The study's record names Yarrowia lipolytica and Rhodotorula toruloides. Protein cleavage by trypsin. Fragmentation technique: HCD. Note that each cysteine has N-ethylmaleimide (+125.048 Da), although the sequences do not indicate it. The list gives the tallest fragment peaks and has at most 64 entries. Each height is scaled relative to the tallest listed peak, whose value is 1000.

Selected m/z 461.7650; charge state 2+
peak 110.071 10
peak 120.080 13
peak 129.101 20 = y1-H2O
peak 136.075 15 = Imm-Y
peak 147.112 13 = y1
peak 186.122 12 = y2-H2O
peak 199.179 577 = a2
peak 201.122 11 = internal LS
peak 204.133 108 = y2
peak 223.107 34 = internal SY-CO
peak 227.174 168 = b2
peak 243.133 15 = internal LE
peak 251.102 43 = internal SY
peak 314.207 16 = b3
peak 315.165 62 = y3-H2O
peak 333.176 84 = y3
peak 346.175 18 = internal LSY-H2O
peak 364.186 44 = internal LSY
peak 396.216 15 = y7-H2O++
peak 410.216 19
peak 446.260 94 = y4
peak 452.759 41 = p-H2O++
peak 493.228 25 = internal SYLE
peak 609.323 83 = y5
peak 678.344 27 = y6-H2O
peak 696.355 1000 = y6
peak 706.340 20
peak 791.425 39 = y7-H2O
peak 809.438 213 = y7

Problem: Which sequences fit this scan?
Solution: LLSYLEGK
ID confidence: 99%
Could also be: none

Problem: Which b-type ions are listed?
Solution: b2 and b3.